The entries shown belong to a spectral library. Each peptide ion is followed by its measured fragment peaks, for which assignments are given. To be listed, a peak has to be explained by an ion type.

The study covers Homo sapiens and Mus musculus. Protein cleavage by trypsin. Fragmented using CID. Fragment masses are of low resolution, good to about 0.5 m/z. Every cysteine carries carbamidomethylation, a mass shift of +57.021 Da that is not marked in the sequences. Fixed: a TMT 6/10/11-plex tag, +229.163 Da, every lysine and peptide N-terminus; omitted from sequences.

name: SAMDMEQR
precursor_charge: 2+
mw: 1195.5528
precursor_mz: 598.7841
mz: [1023.4, 1022.3, 1004.2, 895.1, 894.2, 880.2, 766.1, 765.2, 634.3, 589.9, 564.1, 563.1, 317.1, 303.0]
h: [2, 10, 3, 16, 48, 3, 2, 13, 100, 50, 14, 63, 4, 39]
label: ["b7 M+1", "b7", "b7-18", "b6 M+1", "b6", "y7", "b5 M+1", "b5", "b4", "precursor-18^2+", "y4 M+1", "y4", "b1", "y2"]
How sure: high

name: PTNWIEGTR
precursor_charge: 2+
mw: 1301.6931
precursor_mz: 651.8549
mz: [1129.6, 1128.5, 976.4, 970.3, 842.2, 841.4, 823.4, 761.3, 729.4, 728.2, 643.1, 542.1, 438.3, 428.2, 333.2, 316.0, 299.0]
h: [19, 33, 10, 100, 11, 43, 10, 8, 9, 42, 84, 10, 9, 11, 62, 10, 7]
label: ["b8 M+1", "b8", "y8", "b6", "b5 M+1", "b5", "b5-18", "y6", "b4 M+1", "b4", "precursor-18^2+", "b3", "y7^2+", "b2", "y3", "y3-17", "a1"]
How sure: high